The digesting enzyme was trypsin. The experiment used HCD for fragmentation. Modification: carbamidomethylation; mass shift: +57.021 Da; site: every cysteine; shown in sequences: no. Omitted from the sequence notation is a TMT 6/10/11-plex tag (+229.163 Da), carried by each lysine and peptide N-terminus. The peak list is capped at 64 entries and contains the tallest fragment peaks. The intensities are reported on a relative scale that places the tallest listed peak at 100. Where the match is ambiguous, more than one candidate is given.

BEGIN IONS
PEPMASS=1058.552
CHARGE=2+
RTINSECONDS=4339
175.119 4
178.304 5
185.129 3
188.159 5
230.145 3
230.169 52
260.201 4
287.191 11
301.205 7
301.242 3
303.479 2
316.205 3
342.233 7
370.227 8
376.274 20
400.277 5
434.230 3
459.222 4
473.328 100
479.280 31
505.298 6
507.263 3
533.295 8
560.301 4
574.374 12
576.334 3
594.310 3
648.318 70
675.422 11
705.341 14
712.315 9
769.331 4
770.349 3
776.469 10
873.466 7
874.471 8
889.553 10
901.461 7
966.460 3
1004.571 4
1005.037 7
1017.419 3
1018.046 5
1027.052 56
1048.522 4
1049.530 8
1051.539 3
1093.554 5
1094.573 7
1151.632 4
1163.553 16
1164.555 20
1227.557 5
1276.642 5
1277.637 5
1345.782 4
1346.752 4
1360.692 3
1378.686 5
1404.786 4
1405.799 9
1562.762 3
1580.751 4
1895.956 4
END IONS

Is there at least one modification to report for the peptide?
Yes, it has oxidation on M2.

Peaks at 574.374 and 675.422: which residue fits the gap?
They sit 101.048 apart, and that matches threonine (T) (residue mass 101.048).

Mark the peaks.
y1 +K: 376.274
y2 +P: 473.328
y3 +T: 574.374
y4 +T: 675.422
y5 +T: 776.469
y6 +L: 889.553
y7 +D: 1004.571
y8++ +F: 576.334
y11 +GPV: 1404.786
b1 +G: 287.191
b2 +M(ox): 434.230
b4 +YD: 712.315
b5 +G: 769.331
b9: 1227.557
b2-CH4SO: 370.227
b4-CH4SO: 648.318
b5-CH4SO: 705.341
b7-CH4SO: 901.461
b8-CH4SO: 1048.522
b9-CH4SO: 1163.553
b10-CH4SO: 1276.642
internal PVFD: 459.222
tag ion: 230.169
b9-CH4SO isotope: 1164.555
b10-CH4SO isotope: 1277.637

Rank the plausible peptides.
#1 GM(ox)YDGPVFDLTTTPK, probability 99%

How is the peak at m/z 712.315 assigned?
That's b4 at m/z 712.315, in other words the first 4 residues (GMYD), charge 1+.

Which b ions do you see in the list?
b1, b2, b4, b5 and b9.